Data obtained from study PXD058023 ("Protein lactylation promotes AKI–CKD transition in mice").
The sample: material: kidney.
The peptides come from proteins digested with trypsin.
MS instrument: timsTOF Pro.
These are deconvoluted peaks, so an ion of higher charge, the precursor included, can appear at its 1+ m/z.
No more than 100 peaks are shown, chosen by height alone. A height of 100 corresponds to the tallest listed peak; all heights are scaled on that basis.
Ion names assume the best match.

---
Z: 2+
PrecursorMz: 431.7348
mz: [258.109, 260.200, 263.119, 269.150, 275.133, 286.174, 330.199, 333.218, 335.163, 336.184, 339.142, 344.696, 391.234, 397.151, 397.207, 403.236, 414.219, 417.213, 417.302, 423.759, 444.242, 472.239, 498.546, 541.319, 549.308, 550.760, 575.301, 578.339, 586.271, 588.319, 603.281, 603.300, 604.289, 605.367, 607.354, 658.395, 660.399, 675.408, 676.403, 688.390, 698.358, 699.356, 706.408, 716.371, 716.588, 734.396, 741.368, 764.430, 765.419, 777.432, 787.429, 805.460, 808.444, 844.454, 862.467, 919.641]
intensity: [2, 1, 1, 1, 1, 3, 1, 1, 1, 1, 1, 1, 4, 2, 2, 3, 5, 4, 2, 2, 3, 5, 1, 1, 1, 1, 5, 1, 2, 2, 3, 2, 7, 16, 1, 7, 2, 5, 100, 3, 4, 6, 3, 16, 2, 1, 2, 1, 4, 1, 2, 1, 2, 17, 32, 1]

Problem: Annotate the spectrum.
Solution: 260.200 [y2 +IK] | 391.234 [y3 +M] | 605.367 [y4 +K(+86.04)] | 676.403 [y5 +A] | 805.460 [y6 +E] | 403.236 [y6(2+)] | 258.109 [b3 +GEA] | 472.239 [b4 +K(+86.04)] | 603.281 [b5 +M] | 716.371 [b6 +I] | 330.199 [y5-NH3(2+)] | 787.429 [y6-H2O] | 698.358 [b6-H2O] | 444.242 [a4] | 862.467 [parent] | 286.174 [internal AK(+86.04)] | 417.213 [internal AK(+86.04)M]

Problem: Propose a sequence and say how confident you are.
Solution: GEAK(+86.04)MIK [90%]